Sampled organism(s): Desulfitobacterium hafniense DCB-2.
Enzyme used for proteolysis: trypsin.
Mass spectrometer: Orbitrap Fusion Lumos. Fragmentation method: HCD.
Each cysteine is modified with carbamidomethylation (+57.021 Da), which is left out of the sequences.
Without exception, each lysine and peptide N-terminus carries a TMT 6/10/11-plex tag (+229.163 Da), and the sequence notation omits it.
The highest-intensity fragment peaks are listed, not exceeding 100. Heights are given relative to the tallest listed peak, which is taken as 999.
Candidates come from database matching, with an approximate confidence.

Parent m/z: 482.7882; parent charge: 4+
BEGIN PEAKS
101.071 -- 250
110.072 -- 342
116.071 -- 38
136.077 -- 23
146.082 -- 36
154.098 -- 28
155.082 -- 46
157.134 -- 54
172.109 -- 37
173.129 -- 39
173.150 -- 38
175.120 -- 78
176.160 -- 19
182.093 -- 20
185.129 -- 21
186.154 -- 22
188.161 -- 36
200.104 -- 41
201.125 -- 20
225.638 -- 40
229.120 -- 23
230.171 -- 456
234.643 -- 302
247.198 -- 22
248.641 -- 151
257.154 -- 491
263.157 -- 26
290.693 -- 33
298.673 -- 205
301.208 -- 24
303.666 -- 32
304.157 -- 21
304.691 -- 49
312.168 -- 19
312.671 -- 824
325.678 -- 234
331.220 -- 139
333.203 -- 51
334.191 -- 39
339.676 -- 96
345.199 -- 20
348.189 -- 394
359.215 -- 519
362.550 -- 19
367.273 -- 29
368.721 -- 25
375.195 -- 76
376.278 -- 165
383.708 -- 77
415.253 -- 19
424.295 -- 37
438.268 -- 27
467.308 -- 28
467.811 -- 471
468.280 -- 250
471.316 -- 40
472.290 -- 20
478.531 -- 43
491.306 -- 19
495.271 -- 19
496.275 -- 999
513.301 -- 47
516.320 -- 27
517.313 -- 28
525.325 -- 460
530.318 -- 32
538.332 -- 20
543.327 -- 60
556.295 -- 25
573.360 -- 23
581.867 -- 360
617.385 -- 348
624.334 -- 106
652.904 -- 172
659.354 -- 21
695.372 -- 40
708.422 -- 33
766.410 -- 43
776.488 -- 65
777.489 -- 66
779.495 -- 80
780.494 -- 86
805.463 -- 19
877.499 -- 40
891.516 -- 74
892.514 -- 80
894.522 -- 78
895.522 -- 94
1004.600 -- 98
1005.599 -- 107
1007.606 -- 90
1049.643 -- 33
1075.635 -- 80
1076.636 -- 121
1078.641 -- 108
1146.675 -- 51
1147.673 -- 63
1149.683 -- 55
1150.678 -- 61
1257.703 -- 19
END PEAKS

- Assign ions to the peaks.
  376.278,y1+
367.273,y2++
424.295,y3++
467.811,y4++
1049.643,y5+
525.325,y5++
581.867,y6++
617.385,y7++
652.904,y8++
359.215,b1+
496.275,b2+
248.641,b2++
624.334,b3+
312.671,b3++
695.372,b4+
348.189,b4++
766.410,b5+
383.708,b5++
516.320,y5-H2O++
708.422,y9-NH3++
303.666,b3-H2O++
304.157,b3-NH3++
339.676,b4-NH3++
375.195,b5-NH3++
331.220,a1+
468.280,a2+
478.531,precursor-NH3++++
157.134,int AL-CO
172.109,int QA-CO
185.129,int AL
200.104,int QA
201.125,int LD-CO
229.120,int LD
101.071,imm. Q
110.072,imm. H
230.171,whole tag

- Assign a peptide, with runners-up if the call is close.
  EHQAALDSNKK (confidence 0.99)

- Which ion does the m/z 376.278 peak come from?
  Peak m/z 376.278 -> y1+: the last residue (K), charge 1+.